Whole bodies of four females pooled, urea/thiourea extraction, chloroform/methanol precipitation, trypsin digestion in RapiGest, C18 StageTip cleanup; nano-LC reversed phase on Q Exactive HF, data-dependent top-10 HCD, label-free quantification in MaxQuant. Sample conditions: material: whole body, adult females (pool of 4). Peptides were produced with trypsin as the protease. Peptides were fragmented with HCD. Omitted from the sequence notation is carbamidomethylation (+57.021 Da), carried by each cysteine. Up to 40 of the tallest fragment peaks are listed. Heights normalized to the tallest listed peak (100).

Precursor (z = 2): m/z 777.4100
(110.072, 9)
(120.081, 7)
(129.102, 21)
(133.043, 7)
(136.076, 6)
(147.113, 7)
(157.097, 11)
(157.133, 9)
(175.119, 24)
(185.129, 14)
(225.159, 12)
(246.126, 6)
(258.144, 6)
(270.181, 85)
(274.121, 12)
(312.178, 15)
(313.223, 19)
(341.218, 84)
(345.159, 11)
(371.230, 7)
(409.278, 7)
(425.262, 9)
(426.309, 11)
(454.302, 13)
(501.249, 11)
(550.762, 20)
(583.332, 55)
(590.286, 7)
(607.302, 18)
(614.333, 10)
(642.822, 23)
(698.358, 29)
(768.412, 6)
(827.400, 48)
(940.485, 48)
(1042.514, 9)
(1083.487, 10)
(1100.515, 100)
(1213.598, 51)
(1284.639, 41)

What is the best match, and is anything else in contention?
GVIALCLEDGTLHR
Probability correct: 99%

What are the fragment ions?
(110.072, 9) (imm. H)
(120.081, 7) (?)
(129.102, 21) (a2)
(133.043, 7) (imm. C(cam))
(136.076, 6) (?)
(147.113, 7) (?)
(157.097, 11) (b2)
(157.133, 9) (IA-28 internal)
(175.119, 24) (y1)
(185.129, 14) (IA internal)
(225.159, 12) (?)
(246.126, 6) (LC-28 internal)
(258.144, 6) (?)
(270.181, 85) (b3)
(274.121, 12) (LC internal)
(312.178, 15) (y2)
(313.223, 19) (a4)
(341.218, 84) (b4)
(345.159, 11) (ALC internal)
(371.230, 7) (?)
(409.278, 7) (?)
(425.262, 9) (y3)
(426.309, 11) (a5)
(454.302, 13) (b5)
(501.249, 11) (?)
(550.762, 20) (y9^2)
(583.332, 55) (y5)
(590.286, 7) (?)
(607.302, 18) (y10^2)
(614.333, 10) (b6)
(642.822, 23) (y11^2)
(698.358, 29) (y6)
(768.412, 6) (?)
(827.400, 48) (y7)
(940.485, 48) (y8)
(1042.514, 9) (?)
(1083.487, 10) (y9-17)
(1100.515, 100) (y9)
(1213.598, 51) (y10)
(1284.639, 41) (y11)

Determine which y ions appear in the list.
y1, y2, y3, y5, y6, y7, y8, y9, y10 and y11.

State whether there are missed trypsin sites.
No site was missed.